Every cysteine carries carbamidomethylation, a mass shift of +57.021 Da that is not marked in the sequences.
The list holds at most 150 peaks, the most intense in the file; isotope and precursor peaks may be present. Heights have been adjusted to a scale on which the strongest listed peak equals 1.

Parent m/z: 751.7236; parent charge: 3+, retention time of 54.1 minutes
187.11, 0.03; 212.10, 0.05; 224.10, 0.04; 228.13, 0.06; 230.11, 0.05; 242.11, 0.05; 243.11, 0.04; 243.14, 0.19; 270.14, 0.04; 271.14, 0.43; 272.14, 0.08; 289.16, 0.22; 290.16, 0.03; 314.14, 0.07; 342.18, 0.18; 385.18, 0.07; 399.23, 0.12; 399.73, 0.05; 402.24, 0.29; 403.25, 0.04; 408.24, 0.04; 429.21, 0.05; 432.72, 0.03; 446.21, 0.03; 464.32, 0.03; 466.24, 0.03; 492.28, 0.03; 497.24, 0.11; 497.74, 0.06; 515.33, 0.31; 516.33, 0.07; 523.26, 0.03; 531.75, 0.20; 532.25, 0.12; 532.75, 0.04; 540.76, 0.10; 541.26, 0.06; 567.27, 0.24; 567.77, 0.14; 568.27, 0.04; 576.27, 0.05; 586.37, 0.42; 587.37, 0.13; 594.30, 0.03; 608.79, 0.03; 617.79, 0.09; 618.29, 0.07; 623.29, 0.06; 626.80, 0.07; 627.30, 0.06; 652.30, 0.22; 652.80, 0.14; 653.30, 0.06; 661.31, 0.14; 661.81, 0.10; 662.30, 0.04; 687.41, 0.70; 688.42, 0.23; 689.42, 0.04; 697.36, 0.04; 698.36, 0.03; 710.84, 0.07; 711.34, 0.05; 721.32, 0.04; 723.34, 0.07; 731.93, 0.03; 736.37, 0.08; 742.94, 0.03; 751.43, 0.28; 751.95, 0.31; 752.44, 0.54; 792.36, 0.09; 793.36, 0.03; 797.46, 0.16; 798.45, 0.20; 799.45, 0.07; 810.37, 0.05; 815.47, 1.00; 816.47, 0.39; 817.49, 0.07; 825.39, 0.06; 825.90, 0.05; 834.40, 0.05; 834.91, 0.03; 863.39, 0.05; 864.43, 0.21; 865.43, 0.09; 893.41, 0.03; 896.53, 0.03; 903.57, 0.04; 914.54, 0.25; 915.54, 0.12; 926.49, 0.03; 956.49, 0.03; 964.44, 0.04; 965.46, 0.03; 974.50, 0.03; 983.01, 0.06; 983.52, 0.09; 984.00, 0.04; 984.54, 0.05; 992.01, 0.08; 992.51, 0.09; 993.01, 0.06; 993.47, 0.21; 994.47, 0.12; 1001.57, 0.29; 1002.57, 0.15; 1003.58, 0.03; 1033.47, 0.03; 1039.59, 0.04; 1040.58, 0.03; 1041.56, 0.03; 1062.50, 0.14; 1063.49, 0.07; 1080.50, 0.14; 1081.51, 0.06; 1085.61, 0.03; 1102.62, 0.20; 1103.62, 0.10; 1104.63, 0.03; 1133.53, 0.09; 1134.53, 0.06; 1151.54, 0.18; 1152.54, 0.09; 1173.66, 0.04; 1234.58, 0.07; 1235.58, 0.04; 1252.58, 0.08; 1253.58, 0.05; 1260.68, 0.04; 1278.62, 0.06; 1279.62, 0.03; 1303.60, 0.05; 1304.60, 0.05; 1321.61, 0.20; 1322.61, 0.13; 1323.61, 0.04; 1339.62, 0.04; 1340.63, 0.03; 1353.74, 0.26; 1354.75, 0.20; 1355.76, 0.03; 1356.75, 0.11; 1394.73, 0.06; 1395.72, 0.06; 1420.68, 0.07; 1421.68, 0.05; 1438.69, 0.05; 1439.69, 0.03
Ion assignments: 289.16 y2, 402.24 y3, 515.33 y4, 586.37 y5, 687.41 y6, 815.47 y7, 408.24 y7++, 914.54 y8, 1001.57 y9, 1102.62 y10, 1173.66 y11, 1260.68 y12, 956.49 y18++, 992.01 y19++, 271.14 b3, 342.18 b4, 429.21 b5, 623.29 b7, 736.37 b8, 864.43 b9, 432.72 b9++, 993.47 b10, 497.24 b10++, 1080.50 b11, 540.76 b11++, 1151.54 b12, 576.27 b12++, 1252.58 b13, 626.80 b13++, 1339.62 b14, 1438.69 b15, 834.40 b17++, 983.01 b20++, 797.46 y7-H2O, 798.45 y7-NH3, 399.23 y7-H2O++, 896.53 y8-H2O, 984.54 y9-NH3, 492.28 y9-H2O++, 1062.50 b11-H2O, 531.75 b11-H2O++, 1133.53 b12-H2O, 567.27 b12-H2O++, 1234.58 b13-H2O, 617.79 b13-H2O++, 1321.61 b14-H2O, 661.31 b14-H2O++, 1420.68 b15-H2O, 710.84 b15-H2O++, 825.39 b17-H2O++, 974.50 b20-NH3++, 243.14 a3, 187.11 SV internal, 212.10 QT-H2O internal, 228.13 VQ internal, 230.11 QT internal, 290.16 y2 M+1, 399.73 y7-H2O++ M+1, 403.25 y3 M+1, 497.74 b10++ M+1, 516.33 y4 M+1, 532.25 b11-H2O++ M+1, 532.75 b11-H2O++ M+2, 541.26 b11++ M+1, 567.77 b12-H2O++ M+1, 568.27 b12-H2O++ M+2, 587.37 y5 M+1, 618.29 b13-H2O++ M+1, 627.30 b13++ M+1, 661.81 b14-H2O++ M+1, 688.42 y6 M+1, 689.42 y6 M+2, 711.34 b15-H2O++ M+1, 799.45 y7-NH3 M+1, 816.47 y7 M+1, 817.49 y7 M+2, 825.90 b17-H2O++ M+1, 834.91 b17++ M+1, 865.43 b9 M+1, 915.54 y8 M+1, 992.51 y19++ M+1, 993.01 y19++ M+2, 994.47 b10 M+1, 1002.57 y9 M+1, 1003.58 y9 M+2, 1063.49 b11-H2O M+1, 1081.51 b11 M+1, 1103.62 y10 M+1, 1104.63 y10 M+2, 1134.53 b12-H2O M+1, 1152.54 b12 M+1, 1235.58 b13-H2O M+1, 1253.58 b13 M+1, 1322.61 b14-H2O M+1, 1323.61 b14-H2O M+2, 1340.63 b14 M+1, 1421.68 b15-H2O M+1, 1439.69 b15 M+1
Sequences that fit: {"[Carbamyl]-GAVASGHLQESATSVQTALLNR": "99%"}
Calculated monoisotopic mass: 2252.1509 Da
Explained intensity: 75%
Backbone bonds with an ion: 17 of 21
Protein match: Aftiphilin (AFTPH, Q6ULP2)
Residues: 630-651
Observed mass: 2252.149 Da

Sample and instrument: Species sampled: Homo sapiens. Conditions of this sample: strain: BT-474; material: cultured breast cancer cells; extract: full proteome, hydrophilic strong anion exchange fractionation; fraction: 4. Protease: trypsin. Fragmentation technique: HCD.